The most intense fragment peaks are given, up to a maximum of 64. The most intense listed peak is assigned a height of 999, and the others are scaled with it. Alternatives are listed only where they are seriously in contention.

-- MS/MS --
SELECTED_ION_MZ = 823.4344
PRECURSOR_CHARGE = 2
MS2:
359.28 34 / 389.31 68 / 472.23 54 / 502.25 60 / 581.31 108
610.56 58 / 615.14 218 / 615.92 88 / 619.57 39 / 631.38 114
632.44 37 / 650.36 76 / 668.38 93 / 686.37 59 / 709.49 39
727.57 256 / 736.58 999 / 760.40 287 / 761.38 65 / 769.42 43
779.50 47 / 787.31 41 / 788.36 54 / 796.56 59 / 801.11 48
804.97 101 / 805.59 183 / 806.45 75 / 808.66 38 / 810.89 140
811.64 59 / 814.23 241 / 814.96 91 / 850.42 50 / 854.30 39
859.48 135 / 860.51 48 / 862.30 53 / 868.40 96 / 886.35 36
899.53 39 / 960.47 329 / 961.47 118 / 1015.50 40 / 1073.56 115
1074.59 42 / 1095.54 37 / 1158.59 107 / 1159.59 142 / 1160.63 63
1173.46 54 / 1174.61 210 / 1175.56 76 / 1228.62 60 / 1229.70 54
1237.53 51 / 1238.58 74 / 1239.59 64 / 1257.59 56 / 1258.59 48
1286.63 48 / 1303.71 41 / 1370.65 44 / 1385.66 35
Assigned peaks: 389.31: y(3) | 472.23: b(5) | 502.25: y(4) | 631.38: y(5) | 632.44: y(5) 13C | 668.38: b(7)-H2O | 686.37: b(7) | 727.57: y(13)-H2O 2+ | 736.58: y(13) 2+ | 760.40: y(6) | 761.38: y(6) 13C | 769.42: b(8)-H2O | 787.31: b(8) | 814.23: precursor-H2O 2+ | 859.48: y(7) | 860.51: y(7) 13C | 868.40: b(9)-H2O | 886.35: b(9) | 960.47: y(8) | 961.47: y(8) 13C | 1015.50: b(10) | 1073.56: y(9) | 1074.59: y(9) 13C | 1174.61: y(10) | 1175.56: y(10) 13C | 1257.59: b(12) | 1258.59: b(12) 13C | 1286.63: y(11)-NH3 | 1303.71: y(11) | 1370.65: b(13)
Assignment: SSPAETLTVEEILTR (very high)
Modified residues: none
Monoisotopic mass: 1644.8570 Da
Precursor mass error: -1.7 ppm
Explained intensity: 61%
Cleavages seen: 11 of 14
Protein: Fibropellin-1 (A0A8W8JHD7)
Location: 2936-2950
Observed mass: 1644.854 Da
Stretches of unproven order: P3-A4, T14-R15

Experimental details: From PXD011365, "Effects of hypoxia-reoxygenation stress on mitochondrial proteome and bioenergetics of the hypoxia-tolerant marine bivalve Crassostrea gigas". organism=Magallana gigas. Recorded for this sample: material: gill mitochondria; extract: phosphoprotein-enriched mitochondrial proteins. Digestion was done with trypsin. Fragment tolerance: 0.5 m/z.